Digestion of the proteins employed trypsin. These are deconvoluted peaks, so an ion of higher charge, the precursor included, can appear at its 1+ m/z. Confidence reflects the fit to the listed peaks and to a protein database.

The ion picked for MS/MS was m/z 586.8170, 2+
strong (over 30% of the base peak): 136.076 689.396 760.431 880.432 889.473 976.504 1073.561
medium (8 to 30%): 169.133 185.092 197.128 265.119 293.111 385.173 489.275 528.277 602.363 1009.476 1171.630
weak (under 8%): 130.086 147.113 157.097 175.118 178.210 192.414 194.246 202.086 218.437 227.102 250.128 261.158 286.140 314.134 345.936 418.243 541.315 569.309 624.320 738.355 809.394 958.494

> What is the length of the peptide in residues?
12 residues long.

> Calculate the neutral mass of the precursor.
The m/z less the proton mass (1.00728), all multiplied by 2, is 1171.619 Da.

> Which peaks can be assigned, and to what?
- 175.118: y1
- 418.243: y4
- 489.275: y5
- 602.363: y6
- 689.396: y7
- 760.431: y8
- 889.473: y9
- 976.504: y10
- 1073.561: y11
- 197.128: b2
- 958.494: y10-H2O
- 528.277: y11-H2O^2
- 169.133: a2
- 157.097: GV internal
- 185.092: PS internal
- 314.134: PSE internal
- 385.173: PSEA internal

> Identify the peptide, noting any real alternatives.
VPSEASLASGVR (99%)

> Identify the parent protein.
Uncharacterized protein LOC118275215 isoform X1 (LOC118275215, A0A9R0DT27, Spodoptera frugiperda), residues 353 to 364 (other genes whose proteins hold it: 2).

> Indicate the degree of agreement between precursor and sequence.
Calculated m/z: 586.8171; error: -0.2 ppm.